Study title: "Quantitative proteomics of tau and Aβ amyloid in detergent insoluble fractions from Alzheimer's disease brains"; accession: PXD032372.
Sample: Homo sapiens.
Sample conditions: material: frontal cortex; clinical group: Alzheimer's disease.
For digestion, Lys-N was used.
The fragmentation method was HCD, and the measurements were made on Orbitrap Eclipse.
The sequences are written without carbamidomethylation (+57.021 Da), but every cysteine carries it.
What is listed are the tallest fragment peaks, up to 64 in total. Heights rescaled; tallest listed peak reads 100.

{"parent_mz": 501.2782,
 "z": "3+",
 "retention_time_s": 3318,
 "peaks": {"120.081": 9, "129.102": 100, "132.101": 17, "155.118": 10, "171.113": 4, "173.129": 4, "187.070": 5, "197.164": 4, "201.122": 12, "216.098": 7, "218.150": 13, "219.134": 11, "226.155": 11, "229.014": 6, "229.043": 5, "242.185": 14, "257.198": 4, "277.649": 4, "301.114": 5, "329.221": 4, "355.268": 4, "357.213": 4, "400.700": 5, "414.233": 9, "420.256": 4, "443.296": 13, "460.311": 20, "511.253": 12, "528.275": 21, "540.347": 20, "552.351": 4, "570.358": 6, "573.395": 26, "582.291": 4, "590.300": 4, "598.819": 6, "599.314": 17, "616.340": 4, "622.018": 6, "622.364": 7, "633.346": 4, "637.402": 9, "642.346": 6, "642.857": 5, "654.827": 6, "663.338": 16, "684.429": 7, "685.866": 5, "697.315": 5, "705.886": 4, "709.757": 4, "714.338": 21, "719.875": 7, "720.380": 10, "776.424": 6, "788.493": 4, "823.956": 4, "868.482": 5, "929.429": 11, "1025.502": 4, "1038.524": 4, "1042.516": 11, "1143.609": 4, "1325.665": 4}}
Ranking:
  KVGENADSQIKLSI	99%
Modifications: none
Monoisotopic mass: 1500.8148 Da
Mass error: -1.3 ppm
Intensity explained: 38%
Backbone bonds with an ion: 8 of 13
Organism: Homo sapiens
Precursor neutral mass: 1500.813 Da
Marked peaks:
y5	573.395
b7	714.338
b5	528.275
y4	460.311
b6	599.314
y1	132.101
y2-H2O	201.122
b5-NH3	511.253
y2	219.134
b9	929.429
b10	1042.516
b4	414.233
y6-NH3	684.429
b12^2	642.346
internal GEN	301.114
b7-NH3	697.315
b13^2	685.866
b12-H2O^2	633.346
internal IKL	355.268
b6-NH3	582.291
a3	257.198
y7	788.493